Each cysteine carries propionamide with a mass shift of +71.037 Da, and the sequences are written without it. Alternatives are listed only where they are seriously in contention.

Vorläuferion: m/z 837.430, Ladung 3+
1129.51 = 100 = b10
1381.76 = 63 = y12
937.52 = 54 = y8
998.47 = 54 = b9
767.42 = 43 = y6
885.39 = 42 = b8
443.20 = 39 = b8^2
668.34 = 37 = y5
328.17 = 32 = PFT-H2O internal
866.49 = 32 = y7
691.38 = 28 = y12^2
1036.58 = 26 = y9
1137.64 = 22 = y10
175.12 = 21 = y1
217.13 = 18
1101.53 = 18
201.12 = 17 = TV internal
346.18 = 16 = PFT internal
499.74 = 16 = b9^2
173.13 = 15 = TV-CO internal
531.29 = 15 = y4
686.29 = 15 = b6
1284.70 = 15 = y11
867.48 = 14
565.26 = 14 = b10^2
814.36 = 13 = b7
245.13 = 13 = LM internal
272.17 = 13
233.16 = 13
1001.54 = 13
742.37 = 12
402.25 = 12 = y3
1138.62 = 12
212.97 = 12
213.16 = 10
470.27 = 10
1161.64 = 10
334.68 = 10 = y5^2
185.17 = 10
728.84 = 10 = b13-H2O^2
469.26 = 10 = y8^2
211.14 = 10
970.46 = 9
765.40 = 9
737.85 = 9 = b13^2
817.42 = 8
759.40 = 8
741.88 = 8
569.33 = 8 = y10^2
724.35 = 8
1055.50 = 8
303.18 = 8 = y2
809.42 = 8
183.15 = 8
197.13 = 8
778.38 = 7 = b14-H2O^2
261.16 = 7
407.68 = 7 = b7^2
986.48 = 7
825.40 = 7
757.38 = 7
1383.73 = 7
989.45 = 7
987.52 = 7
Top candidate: RPEMGDQALMPFTVAVVHEVQR
Chance of being right: 99%
Mods: none | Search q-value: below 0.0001 | Measured neutral mass: 2509.268 Da | Stretches of unproven order: R1-D6

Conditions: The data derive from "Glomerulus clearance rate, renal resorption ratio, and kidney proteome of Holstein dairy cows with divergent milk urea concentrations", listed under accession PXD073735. The sample analysed here came from Bos taurus. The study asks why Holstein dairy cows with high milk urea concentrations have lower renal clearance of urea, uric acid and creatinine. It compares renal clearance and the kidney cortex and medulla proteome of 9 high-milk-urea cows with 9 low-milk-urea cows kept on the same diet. Experimental condition: strain: German Holstein; material: kidney cortex and medulla; medium: total mixed ration, 15% crude protein. Protease used: trypsin. The peptides were measured on Q Exactive HF.